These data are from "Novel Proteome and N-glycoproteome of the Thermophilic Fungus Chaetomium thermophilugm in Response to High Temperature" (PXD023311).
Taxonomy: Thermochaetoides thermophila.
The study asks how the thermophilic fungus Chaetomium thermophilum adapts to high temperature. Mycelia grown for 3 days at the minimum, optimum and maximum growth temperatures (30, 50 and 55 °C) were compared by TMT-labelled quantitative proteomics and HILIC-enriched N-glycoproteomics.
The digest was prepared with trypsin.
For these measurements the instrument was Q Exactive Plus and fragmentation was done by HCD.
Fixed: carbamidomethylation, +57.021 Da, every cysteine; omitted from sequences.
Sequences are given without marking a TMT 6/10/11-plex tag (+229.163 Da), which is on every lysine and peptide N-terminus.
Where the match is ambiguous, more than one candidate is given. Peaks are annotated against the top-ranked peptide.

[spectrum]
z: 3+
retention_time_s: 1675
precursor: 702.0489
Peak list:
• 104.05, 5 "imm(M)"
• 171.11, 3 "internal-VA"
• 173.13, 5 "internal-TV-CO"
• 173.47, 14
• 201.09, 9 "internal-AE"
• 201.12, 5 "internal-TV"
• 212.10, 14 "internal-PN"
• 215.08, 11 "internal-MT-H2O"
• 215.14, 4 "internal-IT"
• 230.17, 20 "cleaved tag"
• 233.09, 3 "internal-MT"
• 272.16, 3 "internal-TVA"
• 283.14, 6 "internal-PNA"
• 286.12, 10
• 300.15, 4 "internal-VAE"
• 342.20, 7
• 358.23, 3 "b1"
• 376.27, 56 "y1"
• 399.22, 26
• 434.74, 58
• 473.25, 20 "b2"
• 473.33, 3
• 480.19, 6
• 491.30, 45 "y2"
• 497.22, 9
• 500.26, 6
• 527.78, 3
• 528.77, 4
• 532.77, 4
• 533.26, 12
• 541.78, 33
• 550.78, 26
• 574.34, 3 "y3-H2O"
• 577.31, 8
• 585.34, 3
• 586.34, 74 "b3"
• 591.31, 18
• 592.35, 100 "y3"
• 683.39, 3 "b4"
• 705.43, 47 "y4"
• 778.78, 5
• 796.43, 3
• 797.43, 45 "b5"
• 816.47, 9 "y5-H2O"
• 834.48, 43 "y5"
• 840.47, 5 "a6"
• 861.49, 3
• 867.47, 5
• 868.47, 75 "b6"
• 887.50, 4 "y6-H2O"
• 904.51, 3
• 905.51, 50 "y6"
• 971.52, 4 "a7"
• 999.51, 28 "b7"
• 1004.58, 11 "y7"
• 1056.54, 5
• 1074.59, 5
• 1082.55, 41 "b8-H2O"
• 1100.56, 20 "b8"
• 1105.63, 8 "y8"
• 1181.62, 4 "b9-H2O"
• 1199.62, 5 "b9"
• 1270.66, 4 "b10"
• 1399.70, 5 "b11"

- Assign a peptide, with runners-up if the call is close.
    QDLPNAMTVAEITDK: 0.99

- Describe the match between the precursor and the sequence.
  A theoretical m/z of 702.0502 puts the error at -1.8 ppm.

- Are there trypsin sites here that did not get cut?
  Missed sites: 0.